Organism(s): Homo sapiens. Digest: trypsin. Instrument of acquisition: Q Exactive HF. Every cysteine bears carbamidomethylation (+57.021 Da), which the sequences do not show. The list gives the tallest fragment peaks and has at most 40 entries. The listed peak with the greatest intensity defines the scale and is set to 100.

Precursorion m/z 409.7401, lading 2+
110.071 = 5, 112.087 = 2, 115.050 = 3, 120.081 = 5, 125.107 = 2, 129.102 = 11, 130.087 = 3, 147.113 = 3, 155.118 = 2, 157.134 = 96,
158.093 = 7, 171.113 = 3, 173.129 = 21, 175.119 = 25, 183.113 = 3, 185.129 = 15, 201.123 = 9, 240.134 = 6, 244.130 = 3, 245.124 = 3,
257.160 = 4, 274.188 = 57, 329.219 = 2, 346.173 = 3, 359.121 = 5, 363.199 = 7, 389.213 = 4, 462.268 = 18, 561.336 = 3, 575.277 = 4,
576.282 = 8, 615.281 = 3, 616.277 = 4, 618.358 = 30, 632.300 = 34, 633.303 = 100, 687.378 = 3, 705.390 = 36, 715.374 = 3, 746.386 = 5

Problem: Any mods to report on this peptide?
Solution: No modifications to list.

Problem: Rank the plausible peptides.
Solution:
1. LSGVVTSR (high)

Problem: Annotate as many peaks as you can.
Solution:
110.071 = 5 [?], 112.087 = 2 [R-NH3 immonium], 115.050 = 3 [?], 120.081 = 5 [?], 125.107 = 2 [?], 129.102 = 11 [?], 130.087 = 3 [?], 147.113 = 3 [?], 155.118 = 2 [?], 157.134 = 96 [?],
158.093 = 7 [y1-NH3+], 171.113 = 3 [?], 173.129 = 21 [a2+], 175.119 = 25 [y1+], 183.113 = 3 [b2-H2O+], 185.129 = 15 [?], 201.123 = 9 [b2+], 240.134 = 6 [b3-H2O+], 244.130 = 3 [internal SGV], 245.124 = 3 [y2-NH3+],
257.160 = 4 [?], 274.188 = 57 [?], 329.219 = 2 [?], 346.173 = 3 [y3-NH3+], 359.121 = 5 [?], 363.199 = 7 [y3+], 389.213 = 4 [?], 462.268 = 18 [y4+], 561.336 = 3 [y5+], 575.277 = 4 [?],
576.282 = 8 [?], 615.281 = 3 [?], 616.277 = 4 [?], 618.358 = 30 [y6+], 632.300 = 34 [?], 633.303 = 100 [?], 687.378 = 3 [y7-H2O+], 705.390 = 36 [y7+], 715.374 = 3 [?], 746.386 = 5 [?]

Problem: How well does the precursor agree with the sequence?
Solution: m/z calculated: 409.7402. Resulting error: -0.1 ppm.

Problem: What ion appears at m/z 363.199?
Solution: m/z 363.199 represents y3+, namely the last 3 residues (TSR), charge 1+.